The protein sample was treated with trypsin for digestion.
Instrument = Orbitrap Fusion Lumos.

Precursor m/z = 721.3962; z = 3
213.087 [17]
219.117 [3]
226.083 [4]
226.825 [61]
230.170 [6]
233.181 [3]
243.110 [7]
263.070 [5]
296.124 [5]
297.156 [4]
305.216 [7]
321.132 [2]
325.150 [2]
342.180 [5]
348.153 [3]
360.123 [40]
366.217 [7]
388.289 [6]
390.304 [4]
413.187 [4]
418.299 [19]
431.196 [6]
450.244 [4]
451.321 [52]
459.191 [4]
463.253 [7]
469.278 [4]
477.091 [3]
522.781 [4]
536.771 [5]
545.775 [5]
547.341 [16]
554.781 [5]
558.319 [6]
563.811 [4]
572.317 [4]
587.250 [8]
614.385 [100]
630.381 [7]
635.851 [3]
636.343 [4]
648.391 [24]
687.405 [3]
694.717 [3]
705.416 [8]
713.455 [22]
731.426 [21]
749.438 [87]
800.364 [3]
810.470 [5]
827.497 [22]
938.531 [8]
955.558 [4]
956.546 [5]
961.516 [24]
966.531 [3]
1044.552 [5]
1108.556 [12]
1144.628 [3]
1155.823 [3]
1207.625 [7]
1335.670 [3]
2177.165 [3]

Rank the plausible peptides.
1. (+304.21)-IETTPDM(+15.99)VQNVYK(+304.21) (prob. 99%)

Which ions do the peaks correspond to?
213.087,internal PD
243.110,internal QN
263.070,internal DM(+15.99)
305.216,tag ion
342.180,internal VQN
360.123,internal PDM(+15.99)
390.304,a1
418.299,b1
451.321,y1
459.191,internal PDM(+15.99)V
547.341,b2
587.250,internal PDM(+15.99)VQ
614.385,y2
630.381,b3-18
648.391,b3
713.455,y3
731.426,b4-18
749.438,b4
810.470,y4-17
827.497,y4
938.531,y5-17
955.558,y5
961.516,b6
1044.552,b7-64
1108.556,b7
1207.625,b8
1335.670,b9

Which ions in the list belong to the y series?
y1, y2, y3, y4 and y5.

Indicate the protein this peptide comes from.
Aconitate hydratase A (leuC, Q6MJJ3), residues 5 to 17.

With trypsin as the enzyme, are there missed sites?
No, none.